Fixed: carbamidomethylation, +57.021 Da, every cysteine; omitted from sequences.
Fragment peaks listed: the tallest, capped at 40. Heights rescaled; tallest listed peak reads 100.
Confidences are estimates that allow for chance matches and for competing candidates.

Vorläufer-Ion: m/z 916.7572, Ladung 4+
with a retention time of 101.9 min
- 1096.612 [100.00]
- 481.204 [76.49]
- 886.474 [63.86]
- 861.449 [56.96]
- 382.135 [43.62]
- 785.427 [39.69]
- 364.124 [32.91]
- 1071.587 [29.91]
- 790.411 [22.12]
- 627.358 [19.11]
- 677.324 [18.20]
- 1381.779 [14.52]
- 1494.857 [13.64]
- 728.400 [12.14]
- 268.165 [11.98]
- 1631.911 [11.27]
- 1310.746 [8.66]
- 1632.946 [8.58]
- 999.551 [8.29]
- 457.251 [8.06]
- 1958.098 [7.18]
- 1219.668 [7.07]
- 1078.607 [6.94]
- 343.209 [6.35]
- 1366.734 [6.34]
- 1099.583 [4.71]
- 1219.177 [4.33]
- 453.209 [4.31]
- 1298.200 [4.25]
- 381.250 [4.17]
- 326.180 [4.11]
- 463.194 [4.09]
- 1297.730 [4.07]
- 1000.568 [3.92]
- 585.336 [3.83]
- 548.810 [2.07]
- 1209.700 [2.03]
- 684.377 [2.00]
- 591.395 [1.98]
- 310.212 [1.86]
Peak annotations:
1096.612,y(11)
481.204,b(4)
886.474,y(9)
861.449,b(8)
382.135,b(3)
785.427,y(8)
364.124,b(3)-H2O
1071.587,b(10)
790.411,b(7)
627.358,y(6)
677.324,b(6)
1381.779,y(14)
1494.857,y(15)
728.400,y(7)
268.165,internal PIG
1631.911,y(16)
1310.746,y(13)
1632.946,y(32)-H2O++
999.551,y(10)
457.251,y(4)
1078.607,y(11)-H2O
343.209,y(3)
453.209,a(4)
381.250,internal PVLA
326.180,y(3)-NH3
463.194,b(4)-H2O
585.336,internal PIGFAV
548.810,y(11)++
1209.700,y(12)
310.212,internal PVL
Best match: (ac)-DSHVPVLAPLPIGFAVFMVHLATIPITGTGINPAR [strong]
Elemental formula: C171H271N43O44S | Monoisotopic mass: 3663.0011 Da | Bond coverage: 19 of 34 | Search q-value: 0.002 | Measured neutral mass: 3663.000 Da | Stretches of unproven order: D1-H3, P5-V6, P9-L10, P11-V19, G30-I31, P33-R35

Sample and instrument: Sample organism: Arabidopsis thaliana. Sample details: strain: Col-0; material: roots; treatment: naphthyl acetic acid; dose: 5 µM; time: 3 days after treatment (17 days growth); medium: 0.3x Murashige and Skoog, 1% sucrose, liquid; extract: anti-GFP co-immunoprecipitation of crosslinked microsomes. Proteins were digested with trypsin. Acquisition was done on Q Exactive.